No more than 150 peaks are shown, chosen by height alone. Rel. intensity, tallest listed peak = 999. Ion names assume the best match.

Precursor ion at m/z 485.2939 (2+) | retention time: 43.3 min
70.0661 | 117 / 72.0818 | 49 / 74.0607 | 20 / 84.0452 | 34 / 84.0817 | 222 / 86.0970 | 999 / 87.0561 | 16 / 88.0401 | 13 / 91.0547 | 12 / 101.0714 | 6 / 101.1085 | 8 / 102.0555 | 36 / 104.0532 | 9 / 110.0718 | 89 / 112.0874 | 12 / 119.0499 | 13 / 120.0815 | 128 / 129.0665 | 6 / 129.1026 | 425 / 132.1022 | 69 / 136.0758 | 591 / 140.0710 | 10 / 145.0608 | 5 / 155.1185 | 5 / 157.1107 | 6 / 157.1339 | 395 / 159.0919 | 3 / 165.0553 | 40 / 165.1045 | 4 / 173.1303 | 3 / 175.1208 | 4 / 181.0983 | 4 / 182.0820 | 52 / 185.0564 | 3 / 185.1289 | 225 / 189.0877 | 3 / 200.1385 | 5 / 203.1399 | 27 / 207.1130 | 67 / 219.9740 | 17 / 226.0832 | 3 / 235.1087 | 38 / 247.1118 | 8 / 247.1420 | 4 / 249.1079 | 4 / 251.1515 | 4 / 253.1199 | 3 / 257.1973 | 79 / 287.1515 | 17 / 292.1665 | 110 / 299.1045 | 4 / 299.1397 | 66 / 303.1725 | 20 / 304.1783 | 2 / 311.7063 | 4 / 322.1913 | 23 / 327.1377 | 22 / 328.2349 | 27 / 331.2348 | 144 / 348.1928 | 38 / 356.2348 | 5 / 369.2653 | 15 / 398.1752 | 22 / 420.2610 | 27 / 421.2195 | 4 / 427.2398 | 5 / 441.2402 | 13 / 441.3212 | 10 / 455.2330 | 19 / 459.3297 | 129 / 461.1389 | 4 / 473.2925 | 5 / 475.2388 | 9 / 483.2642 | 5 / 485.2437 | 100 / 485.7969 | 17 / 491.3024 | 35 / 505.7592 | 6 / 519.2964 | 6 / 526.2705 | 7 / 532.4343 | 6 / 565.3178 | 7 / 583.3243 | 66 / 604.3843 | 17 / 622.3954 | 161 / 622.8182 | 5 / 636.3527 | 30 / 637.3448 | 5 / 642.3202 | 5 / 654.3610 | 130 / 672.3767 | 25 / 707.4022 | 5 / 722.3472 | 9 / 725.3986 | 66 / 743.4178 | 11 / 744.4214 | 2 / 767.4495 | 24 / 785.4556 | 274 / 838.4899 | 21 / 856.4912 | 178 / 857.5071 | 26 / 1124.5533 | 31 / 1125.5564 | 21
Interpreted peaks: y1 = 132.1022 | y2 = 203.1399 | y3 = 331.2348 | y4 = 459.3297 | y5 = 622.3954 | y6 = 785.4556 | y7 = 856.4912 | b2 = 185.1289 | b3 = 348.1928 | b6 = 767.4495 | b7 = 838.4899 | y4-H2O = 441.3212 | a2 = 157.1339 | KA internal = 200.1385 | AY-CO internal = 207.1130 | AY internal = 235.1087 | KK internal = 257.1973 | YK internal = 292.1665 | YY-CO internal = 299.1397 | YY internal = 327.1377 | KKA internal = 328.2349 | AYY internal = 398.1752 | YKK internal = 420.2610 | YYK internal = 455.2330 | YKKA internal = 491.3024 | AYYK internal = 526.2705 | YYKK internal = 583.3243 | imm K-NH3 = 84.0817 | imm L/I = 86.0970 | imm K = 101.1085 | imm Y = 136.0758
Likeliest peptide: LAYYKKAL (99%)
Chemical formula: C48H76N10O11
Calculated monoisotopic mass: 968.5695 Da
Mass error: +3.9 ppm
Explained intensity: 69%
Backbone bonds with an ion: 7 of 7
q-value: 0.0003
Taxon: Homo sapiens
Residues whose order the peaks leave open: none

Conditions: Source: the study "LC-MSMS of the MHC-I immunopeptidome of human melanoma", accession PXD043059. This one is from Homo sapiens. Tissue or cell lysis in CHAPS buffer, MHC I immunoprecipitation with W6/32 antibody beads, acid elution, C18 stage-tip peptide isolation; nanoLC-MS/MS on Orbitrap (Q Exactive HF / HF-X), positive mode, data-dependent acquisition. Sample conditions: extract: MHC class I immunoprecipitated peptides. There was no protease digestion in this experiment.